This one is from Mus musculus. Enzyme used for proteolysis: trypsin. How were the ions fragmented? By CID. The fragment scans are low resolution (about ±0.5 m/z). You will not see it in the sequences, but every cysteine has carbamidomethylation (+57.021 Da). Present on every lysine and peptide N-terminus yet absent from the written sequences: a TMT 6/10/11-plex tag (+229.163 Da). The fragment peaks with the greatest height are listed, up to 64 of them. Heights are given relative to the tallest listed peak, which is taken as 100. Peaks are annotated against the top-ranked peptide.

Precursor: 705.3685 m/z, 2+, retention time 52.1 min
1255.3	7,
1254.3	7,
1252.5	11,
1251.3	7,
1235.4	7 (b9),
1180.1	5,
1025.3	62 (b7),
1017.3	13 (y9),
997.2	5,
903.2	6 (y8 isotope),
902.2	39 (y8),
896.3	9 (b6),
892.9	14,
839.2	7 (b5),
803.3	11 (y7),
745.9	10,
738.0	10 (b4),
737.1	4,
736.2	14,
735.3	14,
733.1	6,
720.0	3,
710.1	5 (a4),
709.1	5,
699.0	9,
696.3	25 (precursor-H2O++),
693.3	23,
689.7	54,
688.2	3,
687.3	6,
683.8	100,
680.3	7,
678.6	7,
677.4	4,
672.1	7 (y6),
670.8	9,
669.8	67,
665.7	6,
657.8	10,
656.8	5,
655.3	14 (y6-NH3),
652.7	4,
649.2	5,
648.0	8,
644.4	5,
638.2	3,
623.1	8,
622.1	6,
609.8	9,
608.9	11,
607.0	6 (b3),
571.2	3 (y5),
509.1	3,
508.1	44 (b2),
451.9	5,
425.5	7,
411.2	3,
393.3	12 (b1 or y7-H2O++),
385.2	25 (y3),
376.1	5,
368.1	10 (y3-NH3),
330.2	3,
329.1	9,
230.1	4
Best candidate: YDVMTGEPIR, almost certain
PTMs: only the fixed ones | Formula: C59[13C]4H101N14[15N]O19S | Share of listed intensity explained: 38% | Cleavages seen: 8 of 9 | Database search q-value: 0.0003 | Protein's organism: Mus musculus | Residues the ladder does not order: P8-I9